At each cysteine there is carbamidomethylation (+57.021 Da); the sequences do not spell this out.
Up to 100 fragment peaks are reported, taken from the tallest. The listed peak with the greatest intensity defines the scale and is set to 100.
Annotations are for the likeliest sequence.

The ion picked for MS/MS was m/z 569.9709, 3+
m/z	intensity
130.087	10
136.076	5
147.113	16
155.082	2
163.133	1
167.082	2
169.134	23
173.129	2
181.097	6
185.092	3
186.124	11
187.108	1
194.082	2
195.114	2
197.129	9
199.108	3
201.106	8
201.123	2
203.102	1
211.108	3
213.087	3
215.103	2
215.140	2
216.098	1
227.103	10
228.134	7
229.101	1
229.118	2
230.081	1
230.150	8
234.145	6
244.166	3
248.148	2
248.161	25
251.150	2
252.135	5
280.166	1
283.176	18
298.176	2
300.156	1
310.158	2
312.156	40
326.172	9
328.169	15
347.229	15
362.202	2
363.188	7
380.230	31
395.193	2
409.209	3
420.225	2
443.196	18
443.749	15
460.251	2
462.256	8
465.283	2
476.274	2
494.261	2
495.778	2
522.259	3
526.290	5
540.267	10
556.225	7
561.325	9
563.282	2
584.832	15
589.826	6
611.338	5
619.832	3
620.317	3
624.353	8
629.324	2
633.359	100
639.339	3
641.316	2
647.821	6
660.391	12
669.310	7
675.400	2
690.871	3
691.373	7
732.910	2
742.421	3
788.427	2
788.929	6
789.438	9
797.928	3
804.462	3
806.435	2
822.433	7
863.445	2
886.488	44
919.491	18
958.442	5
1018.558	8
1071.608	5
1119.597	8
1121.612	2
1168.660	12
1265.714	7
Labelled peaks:
- 147.11: y1 +K
- 248.16: y2 +T
- 347.23: y3 +V
- 462.26: y4 +D
- 561.33: y5 +V
- 660.39: y6 +V
- 789.44: y7 +E
- 886.49: y8 +P
- 443.75: y8^2
- 1071.61: y10 +GK
- 1168.66: y11 +P
- 584.83: y11^2
- 1265.71: y12 +P
- 633.36: y12^2
- 690.87: y13^2 +D
- 788.93: y15^2 +PV
- 526.29: y15^3
- 229.10: b2 +MP
- 328.17: b3 +V
- 443.20: b4 +D
- 130.09: y1-NH3
- 230.15: y2-H2O
- 624.35: y12-H2O^2
- 310.16: b3-H2O
- 201.11: a2
- 155.08: internal-PG
- 169.13: internal-PV-CO
- 173.13: internal-VT-CO
- 185.09: internal-DP-CO
- 186.12: internal-GK
- 187.11: internal-VD-CO
- 195.11: internal-PP
- 197.13: internal-PV
- 199.11: internal-PE-CO
- 201.12: internal-VT
- 211.11: internal-EV-H2O
- 213.09: internal-DP
- 215.10: internal-VD
- 227.10: internal-PE
- 229.12: internal-EV
- 252.14: internal-PPG
- 283.18: internal-PGK
- 312.16: internal-PVD
- 326.17: internal-PEV
- 380.23: internal-PPGK
- 409.21: internal-PVDP
- 540.27: internal-PEVVD
- 563.28: internal-PVDPPG
- 639.34: internal-PEVVDV
Call: MPVDPPGKPEVVDVTK (confident)
Bond coverage: 14 of 15; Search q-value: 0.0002; Protein match: Titin (Ttn, A2ASS6); Species: Mus musculus; Precursor neutral mass: 1706.891 Da; Order not fixed by the main ion series: G7-K8
Further peaks fit a co-eluting peptide: VQLLHTQNTSLINTK, 3+, precursor 570.66. Ions: b2 228.13, y3 362.20, y6 675.40, y9 1018.56, y10 1119.60

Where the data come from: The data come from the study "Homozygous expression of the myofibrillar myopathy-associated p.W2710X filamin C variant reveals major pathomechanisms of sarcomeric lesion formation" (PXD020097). The sample is from Mus musculus. The sample: material: soleus muscle fiber sarcoplasm, laser-microdissected; extract: tryptic digest. Proteins were subjected to digestion with trypsin. MS used: Q Exactive.